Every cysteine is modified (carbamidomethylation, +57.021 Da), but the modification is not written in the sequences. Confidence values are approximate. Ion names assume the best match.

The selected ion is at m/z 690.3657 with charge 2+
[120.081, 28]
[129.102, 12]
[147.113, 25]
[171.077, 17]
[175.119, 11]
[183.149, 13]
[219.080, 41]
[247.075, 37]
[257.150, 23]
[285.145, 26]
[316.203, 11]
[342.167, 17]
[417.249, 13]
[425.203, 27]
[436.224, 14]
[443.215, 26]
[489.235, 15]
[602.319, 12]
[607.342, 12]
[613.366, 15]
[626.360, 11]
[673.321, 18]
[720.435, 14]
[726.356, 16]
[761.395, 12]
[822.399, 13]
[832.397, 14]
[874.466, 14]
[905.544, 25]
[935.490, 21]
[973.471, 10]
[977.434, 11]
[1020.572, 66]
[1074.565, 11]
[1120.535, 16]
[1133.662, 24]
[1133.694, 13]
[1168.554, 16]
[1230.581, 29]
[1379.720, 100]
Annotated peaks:
m/z 120.08: imm F
m/z 129.10: y1-18
m/z 147.11: y1
m/z 219.08: a2
m/z 247.08: b2
m/z 607.34: y5
m/z 720.44: y6
m/z 905.54: y8
m/z 973.47: b9
m/z 1020.57: y9
m/z 1120.54: b10
m/z 1133.66: y10
m/z 1379.72: precursor
Interpretation: DMLDGKLEAFIK
Estimated confidence: firm
PTMs: none | Theoretical neutral mass: 1378.7166 Da | Intensity explained: 48% | Bonds covered: 8 of 11 | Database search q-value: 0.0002 | Protein match: Protein disulfide-isomerase (LOC113501793, A0A7E5WEJ6) | Residues: 343-354 | Measured neutral mass: 1378.717 Da | Residues the ladder does not order: D1-M2, G5-K6, E8-A9

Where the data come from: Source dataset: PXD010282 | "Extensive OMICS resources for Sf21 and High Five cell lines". Species in the dataset: Spodoptera frugiperda and Trichoplusia ni. Sample conditions: strain: High Five; material: cells; extract: tryptic peptides, high pH reversed-phase prefractionated; method: MaxQuant Andromeda peak list, HCD FTMS. The digest was prepared with trypsin. These are deconvoluted peaks, so an ion of higher charge, the precursor included, can appear at its 1+ m/z.